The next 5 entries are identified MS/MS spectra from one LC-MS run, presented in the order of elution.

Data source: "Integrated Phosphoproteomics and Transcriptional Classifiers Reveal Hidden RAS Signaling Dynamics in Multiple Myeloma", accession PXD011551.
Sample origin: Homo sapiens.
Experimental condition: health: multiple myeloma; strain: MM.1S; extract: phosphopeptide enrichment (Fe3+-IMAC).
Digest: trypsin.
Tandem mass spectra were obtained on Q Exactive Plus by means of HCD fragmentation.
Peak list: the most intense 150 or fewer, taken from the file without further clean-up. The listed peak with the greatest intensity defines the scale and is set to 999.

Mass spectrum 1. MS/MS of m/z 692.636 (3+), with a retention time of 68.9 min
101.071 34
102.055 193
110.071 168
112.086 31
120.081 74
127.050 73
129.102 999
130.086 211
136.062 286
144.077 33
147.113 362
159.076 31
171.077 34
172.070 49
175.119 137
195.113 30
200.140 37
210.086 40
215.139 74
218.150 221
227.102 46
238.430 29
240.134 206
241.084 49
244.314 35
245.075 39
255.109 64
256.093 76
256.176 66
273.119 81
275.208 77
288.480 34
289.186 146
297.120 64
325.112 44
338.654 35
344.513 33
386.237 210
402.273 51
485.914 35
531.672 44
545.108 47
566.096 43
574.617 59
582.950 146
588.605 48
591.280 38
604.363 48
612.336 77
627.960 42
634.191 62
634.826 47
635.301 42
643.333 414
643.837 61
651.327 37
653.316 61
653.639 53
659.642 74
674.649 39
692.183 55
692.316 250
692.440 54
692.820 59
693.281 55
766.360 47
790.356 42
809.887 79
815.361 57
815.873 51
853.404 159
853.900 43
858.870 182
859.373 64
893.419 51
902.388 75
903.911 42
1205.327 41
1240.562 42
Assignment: NGTSSTC[Carbamidomethyl]QDS[Phospho]PEKTTLAAK
Probability correct: 0.95
Close rivals: none
PTMs: carbamidomethylation on C7 and phosphorylation on S10 | Calculated mass: 2074.8878 Da | Cleavages seen: 10 of 18
Explained peaks: 129.102 is y1-H2O, 147.113 is y1, 218.150 is y2, 130.086 is y1-NH3, 102.055 is Imm-E, 858.870 is y15++, 853.404 is y16-H3PO4++, 289.186 is y3, 273.119 is b3, 809.887 is y15-H3PO4++, 256.093 is b3-NH3, 902.388 is y16++, 255.109 is b3-H2O, 859.373 is y15++ M+1, 815.361 is y14++, 402.273 is y4, 172.070 is b2, 604.363 is y6, 766.360 is y14-H3PO4++, 853.900 is y16-H3PO4++ M+1, 1240.562 is y11, 903.911 is y17-H3PO4++, 200.140 is y2-H2O, 101.071 is Imm-Q, 144.077 is a2

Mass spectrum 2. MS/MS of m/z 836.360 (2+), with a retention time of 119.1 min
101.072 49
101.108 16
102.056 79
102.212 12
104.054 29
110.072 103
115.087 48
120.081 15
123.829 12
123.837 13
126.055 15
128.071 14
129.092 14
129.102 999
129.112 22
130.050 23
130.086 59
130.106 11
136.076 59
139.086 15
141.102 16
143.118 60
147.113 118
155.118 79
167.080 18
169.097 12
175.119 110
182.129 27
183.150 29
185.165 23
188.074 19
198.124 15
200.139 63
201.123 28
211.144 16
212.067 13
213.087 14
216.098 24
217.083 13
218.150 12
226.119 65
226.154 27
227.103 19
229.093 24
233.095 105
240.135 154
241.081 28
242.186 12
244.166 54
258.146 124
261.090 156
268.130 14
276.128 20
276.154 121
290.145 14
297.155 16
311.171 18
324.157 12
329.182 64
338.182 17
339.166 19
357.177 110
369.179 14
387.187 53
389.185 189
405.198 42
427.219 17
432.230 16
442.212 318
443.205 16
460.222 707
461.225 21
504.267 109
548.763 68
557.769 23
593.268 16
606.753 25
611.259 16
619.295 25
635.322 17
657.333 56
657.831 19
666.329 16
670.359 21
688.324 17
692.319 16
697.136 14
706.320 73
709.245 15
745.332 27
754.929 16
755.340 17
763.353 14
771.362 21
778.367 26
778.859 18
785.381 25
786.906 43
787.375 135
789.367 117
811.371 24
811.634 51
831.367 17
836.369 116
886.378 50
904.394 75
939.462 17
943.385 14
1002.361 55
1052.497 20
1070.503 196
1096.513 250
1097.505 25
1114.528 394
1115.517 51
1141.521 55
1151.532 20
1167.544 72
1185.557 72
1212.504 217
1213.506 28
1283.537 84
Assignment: MEKAPIDTS[Phospho]DVEEK
Probability correct: 0.85
Close rivals: MEKAPIDT[Phospho]SDVEEK, 0.10
The peaks do not settle the modification site.
PTMs: phosphorylation on S9 | Calculated mass: 1670.7110 Da | Cleavages seen: 10 of 13
Explained peaks (first sequence): 129.102 is y1-H2O, 460.222 is b4, 1114.528 is y10-H3PO4, 442.212 is b4-H2O, 1212.504 is y10, 389.185 is b3, 261.090 is b2, 787.375 is p-H3PO4++, 258.146 is y2-H2O, 276.154 is y2, 147.113 is y1, 789.367 is y7-H3PO4, 504.267 is y4, 233.095 is a2, 1283.537 is y11, 102.056 is Imm-E, 904.394 is y8-H3PO4, 706.320 is y12++, 1185.557 is y11-H3PO4, 329.182 is internal EKA, 200.139 is internal KA, 130.086 is y1-NH3, 657.333 is y12-H3PO4++, 1002.361 is y8, 387.187 is y3-H2O, 405.198 is y3, 104.054 is Imm-M, 183.150 is internal PI-CO, 1213.506 is y10 M+1, 619.295 is y5, 785.381 is b7, 606.753 is y10++, 557.769 is y10-H3PO4++, 461.225 is b4 M+1, 670.359 is b6, 657.831 is y12-H3PO4++ M+1, 311.171 is internal EKA-H2O, 427.219 is internal PIDT, 101.108 is Imm-K, 141.102 is internal AP-CO, 432.230 is a4, 211.144 is internal PI, 709.245 is internal PIDTS[Phospho]D, 217.083 is internal DT, 169.097 is internal AP

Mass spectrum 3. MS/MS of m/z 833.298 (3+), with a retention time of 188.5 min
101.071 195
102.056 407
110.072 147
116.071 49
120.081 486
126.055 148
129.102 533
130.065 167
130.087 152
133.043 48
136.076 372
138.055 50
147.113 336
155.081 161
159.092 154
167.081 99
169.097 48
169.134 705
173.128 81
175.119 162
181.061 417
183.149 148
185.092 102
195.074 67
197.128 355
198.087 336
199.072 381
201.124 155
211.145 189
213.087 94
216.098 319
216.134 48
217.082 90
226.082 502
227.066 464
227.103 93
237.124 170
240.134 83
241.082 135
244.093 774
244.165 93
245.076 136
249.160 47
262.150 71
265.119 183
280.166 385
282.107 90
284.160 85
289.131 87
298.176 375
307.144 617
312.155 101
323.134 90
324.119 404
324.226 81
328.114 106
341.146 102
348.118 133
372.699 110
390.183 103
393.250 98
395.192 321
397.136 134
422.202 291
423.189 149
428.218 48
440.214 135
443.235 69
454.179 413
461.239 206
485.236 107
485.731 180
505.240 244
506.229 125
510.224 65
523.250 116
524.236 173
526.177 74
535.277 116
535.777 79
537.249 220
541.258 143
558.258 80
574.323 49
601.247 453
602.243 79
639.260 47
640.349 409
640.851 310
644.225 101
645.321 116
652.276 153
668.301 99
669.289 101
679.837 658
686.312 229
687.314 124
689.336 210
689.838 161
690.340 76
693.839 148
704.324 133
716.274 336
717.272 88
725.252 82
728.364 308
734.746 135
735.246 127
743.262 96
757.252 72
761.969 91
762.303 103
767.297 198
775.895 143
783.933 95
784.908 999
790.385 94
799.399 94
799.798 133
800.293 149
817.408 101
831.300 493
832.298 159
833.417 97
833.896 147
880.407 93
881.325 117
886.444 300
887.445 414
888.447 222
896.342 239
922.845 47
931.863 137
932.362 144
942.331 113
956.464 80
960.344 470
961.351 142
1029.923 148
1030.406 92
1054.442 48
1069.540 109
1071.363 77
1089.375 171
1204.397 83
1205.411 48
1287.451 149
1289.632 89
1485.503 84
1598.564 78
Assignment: QDPVTYIS[Phospho]ET[Phospho]DEEDDFM[Oxidation]C[Carbamidomethyl]K
Probability correct: 0.99
Close rivals: none
PTMs: phosphorylation on S8, phosphorylation on T10, oxidation on M17 and carbamidomethylation on C18 | Calculated mass: 2496.8627 Da | Cleavages seen: 13 of 18
Explained peaks: 244.093 is b2, 307.144 is y2, 129.102 is y1-H2O, 226.082 is b2-H2O, 831.300 is y6, 120.081 is Imm-F, 960.344 is y7, 227.066 is b2-NH3, 601.247 is y4, 454.179 is y3, 102.056 is Imm-E, 324.119 is b3-NH3, 280.166 is internal PVT-H2O, 298.176 is internal PVT, 136.076 is Imm-Y, 147.113 is y1, 716.274 is y5, 216.098 is a2, 422.202 is b4-H2O, 896.342 is y7-CH4SO, 686.312 is b6-H2O, 537.249 is y4-CH4SO, 461.239 is internal PVTY, 101.071 is a1, 524.236 is b5-NH3, 832.298 is y6 M+1, 652.276 is y5-CH4SO, 130.087 is y1-NH3, 1287.451 is y10-H3PO4, 423.189 is b4-NH3, 541.258 is b5, 961.351 is y7 M+1, 440.214 is b4, 704.324 is b6, 687.314 is b6-H2O M+1, 523.250 is b5-H2O, 942.331 is y7-H2O, 390.183 is y3-CH4SO, 341.146 is b3, 312.155 is internal DPV, 817.408 is b7, 644.225 is y10-H3PO4++, 799.399 is b7-H2O, 323.134 is b3-H2O, 717.272 is y5 M+1, 289.131 is y2-H2O, 574.323 is internal PVTYI, 133.043 is Imm-C(cam)

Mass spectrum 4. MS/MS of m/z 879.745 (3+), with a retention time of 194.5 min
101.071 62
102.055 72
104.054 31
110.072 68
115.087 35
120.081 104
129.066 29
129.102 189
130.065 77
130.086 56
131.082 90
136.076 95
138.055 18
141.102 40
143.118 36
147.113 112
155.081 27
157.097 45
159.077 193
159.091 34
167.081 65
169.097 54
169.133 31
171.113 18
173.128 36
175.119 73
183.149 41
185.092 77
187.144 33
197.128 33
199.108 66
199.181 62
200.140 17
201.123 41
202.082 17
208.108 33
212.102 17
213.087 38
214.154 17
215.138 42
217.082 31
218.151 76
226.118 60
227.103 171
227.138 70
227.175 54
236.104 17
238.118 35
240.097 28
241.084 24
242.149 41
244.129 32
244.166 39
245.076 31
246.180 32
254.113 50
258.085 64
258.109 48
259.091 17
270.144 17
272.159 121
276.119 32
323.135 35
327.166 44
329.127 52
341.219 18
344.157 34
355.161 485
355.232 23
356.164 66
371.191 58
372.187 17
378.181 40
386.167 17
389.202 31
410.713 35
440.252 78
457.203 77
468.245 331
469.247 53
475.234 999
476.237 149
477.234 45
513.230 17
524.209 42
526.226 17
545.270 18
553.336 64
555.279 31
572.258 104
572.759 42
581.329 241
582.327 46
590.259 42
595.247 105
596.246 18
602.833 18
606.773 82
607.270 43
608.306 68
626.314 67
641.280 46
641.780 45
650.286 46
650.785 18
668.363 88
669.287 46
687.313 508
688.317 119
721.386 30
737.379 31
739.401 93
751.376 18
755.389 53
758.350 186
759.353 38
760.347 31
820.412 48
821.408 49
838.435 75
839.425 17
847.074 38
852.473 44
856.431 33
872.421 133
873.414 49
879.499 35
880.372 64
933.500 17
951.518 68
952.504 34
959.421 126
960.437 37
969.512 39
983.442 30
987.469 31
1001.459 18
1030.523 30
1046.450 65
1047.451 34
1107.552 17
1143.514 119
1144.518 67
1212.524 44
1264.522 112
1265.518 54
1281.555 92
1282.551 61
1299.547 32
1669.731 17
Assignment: SAIPEQIISSTLSS[Phospho]PSSNAPDPC[Carbamidomethyl]AK
Probability correct: 0.90
Close rivals: SAIPEQIISSTLS[Phospho]SPSSNAPDPC[Carbamidomethyl]AK, 0.05
The peaks do not settle the modification site.
PTMs: phosphorylation on S14 and carbamidomethylation on C23 | Calculated mass: 2636.2041 Da | Cleavages seen: 15 of 24
Explained peaks (first sequence): 475.234 is y4, 687.313 is y6, 355.161 is internal PEQ, 468.245 is internal IPEQ, 581.329 is internal PEQII, 159.077 is b2, 129.102 is y1-H2O, 758.350 is y7, 227.103 is internal PE, 476.237 is y4 M+1, 959.421 is y9, 272.159 is b3, 688.317 is y6 M+1, 1143.514 is y11, 147.113 is y1, 572.258 is y11++, 739.401 is b7, 131.082 is a2, 668.363 is internal PEQIIS, 606.773 is y12-H3PO4++, 457.203 is internal PSSNA, 185.092 is internal PS, 218.151 is y2, 102.055 is Imm-E, 608.306 is b6-H2O, 1144.518 is y11 M+1, 626.314 is b6, 199.108 is internal PE-CO, 356.164 is internal PEQ M+1, 167.081 is internal PS-H2O, 1046.450 is y10, 199.181 is internal II-CO, 101.071 is Imm-Q, 371.191 is internal EQI, 130.086 is y1-NH3, 227.175 is internal II, 169.097 is internal AP, 469.247 is internal IPEQ M+1, 329.127 is internal PC[Carbamidomethyl]A, 258.109 is internal EQ, 650.286 is y13-H3PO4++, 582.327 is internal PEQII M+1, 157.097 is internal PS-CO, 852.473 is b8, 1212.524 is y12-H3PO4, 607.270 is y12-H3PO4++ M+1, 572.759 is y11++ M+1, 215.138 is internal TL, 590.259 is y5, 242.149 is internal QI, 201.123 is y2-NH3, 378.181 is y3, 141.102 is internal AP-CO, 244.166 is a3, 213.087 is internal PD, 847.074 is p-H3PO4+++, 759.353 is y7 M+1, 238.118 is y4++, 1047.451 is y10 M+1, 344.157 is y6++, 187.144 is internal TL-CO, 197.128 is internal TL-H2O, 276.119 is internal SST, 1299.547 is y13-H3PO4, 389.202 is internal ISST, 721.386 is b7-H2O, 240.097 is internal EQ-H2O, 355.232 is internal QII, 650.785 is y13-H3PO4++ M+1, 202.082 is internal SN, 214.154 is internal QI-CO, 386.167 is internal PSSN, 200.140 is y2-H2O

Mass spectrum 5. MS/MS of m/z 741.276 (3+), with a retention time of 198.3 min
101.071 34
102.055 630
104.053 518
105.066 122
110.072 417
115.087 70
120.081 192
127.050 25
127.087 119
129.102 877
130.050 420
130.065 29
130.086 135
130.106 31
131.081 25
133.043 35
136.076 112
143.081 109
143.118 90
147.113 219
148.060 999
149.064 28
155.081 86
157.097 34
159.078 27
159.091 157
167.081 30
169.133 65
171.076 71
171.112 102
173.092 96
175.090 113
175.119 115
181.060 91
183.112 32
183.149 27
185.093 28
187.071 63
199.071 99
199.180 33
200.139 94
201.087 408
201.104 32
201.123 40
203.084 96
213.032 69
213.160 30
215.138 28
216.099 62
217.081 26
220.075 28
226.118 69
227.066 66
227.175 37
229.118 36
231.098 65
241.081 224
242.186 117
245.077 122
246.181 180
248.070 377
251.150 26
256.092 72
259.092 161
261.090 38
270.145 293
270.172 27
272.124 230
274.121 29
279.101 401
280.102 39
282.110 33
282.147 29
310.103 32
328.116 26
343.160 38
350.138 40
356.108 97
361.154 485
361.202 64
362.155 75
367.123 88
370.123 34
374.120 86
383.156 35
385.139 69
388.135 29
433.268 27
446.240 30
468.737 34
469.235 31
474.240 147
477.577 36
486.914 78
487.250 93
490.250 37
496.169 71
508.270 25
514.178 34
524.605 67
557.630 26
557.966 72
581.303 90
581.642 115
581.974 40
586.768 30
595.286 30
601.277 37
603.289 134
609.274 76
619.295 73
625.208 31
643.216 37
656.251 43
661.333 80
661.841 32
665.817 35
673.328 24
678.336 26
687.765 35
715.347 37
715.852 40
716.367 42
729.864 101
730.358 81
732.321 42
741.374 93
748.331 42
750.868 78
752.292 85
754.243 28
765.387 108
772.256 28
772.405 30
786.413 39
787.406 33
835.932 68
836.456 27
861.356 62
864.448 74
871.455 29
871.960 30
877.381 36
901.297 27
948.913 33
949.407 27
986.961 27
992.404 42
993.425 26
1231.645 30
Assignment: SC[Carbamidomethyl]LLEEEEES[Phospho]GEEAAEAME
Probability correct: 0.99
Close rivals: none
PTMs: carbamidomethylation on C2 and phosphorylation on S10 | Calculated mass: 2220.7964 Da | Cleavages seen: 7 of 18
Explained peaks: 148.060 is y1, 102.055 is Imm-E, 104.053 is Imm-M, 361.154 is b3, 130.050 is y1-H2O, 279.101 is y2, 248.070 is b2, 272.124 is internal EAA, 474.240 is b4, 362.155 is b3 M+1, 732.321 is b6, 350.138 is y3, 280.102 is y2 M+1, 343.160 is internal AAEA, 261.090 is y2-H2O, 133.043 is Imm-C(cam), 370.123 is internal EEE-H2O, 446.240 is a4, 388.135 is internal EEE, 149.064 is y1 M+1, 220.075 is a2